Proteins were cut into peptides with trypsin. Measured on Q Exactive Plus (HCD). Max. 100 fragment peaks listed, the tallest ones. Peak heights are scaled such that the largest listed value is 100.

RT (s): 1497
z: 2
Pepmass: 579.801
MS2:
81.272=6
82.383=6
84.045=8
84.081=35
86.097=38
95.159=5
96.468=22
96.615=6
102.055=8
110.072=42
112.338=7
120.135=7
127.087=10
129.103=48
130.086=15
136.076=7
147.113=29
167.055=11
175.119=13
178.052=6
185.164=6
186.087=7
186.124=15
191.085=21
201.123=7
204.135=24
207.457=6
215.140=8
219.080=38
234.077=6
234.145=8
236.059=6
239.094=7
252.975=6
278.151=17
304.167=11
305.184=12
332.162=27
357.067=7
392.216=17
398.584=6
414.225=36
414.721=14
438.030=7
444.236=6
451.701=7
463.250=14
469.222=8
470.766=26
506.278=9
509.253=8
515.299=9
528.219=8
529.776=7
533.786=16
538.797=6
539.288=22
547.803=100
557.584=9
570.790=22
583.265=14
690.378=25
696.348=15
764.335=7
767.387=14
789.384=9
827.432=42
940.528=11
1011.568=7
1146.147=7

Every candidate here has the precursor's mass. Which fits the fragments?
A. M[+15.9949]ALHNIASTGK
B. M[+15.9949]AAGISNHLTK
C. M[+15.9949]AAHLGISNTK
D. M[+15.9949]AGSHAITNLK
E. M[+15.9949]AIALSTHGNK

Answer: A (M[+15.9949]ALHNIASTGK). b and y ions matched to peaks: 18 for A, 6 for B, 6 for C, 6 for D and 9 for E.

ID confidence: very strong
Assigned peaks: 147.113 -> y(1), 204.135 -> y(2), 305.184 -> y(3), 392.216 -> y(4), 463.250 -> y(5), 690.378 -> y(7), 827.432 -> y(8), 414.225 -> y(8)(2+), 940.528 -> y(9), 470.766 -> y(9)(2+), 1011.568 -> y(10), 506.278 -> y(10)(2+), 219.080 -> b(2), 332.162 -> b(3), 469.222 -> b(4), 583.265 -> b(5), 696.348 -> b(6), 767.387 -> b(7), 129.103 -> y(1)-H2O, 130.086 -> y(1)-NH3, 186.124 -> y(2)-H2O, 191.085 -> a(2), 304.167 -> a(3), 547.803 -> precursor-CH4SO(2+), 570.790 -> precursor-H2O(2+), 84.081 -> imm. K-NH3, 86.097 -> imm. L/I, 110.072 -> imm. H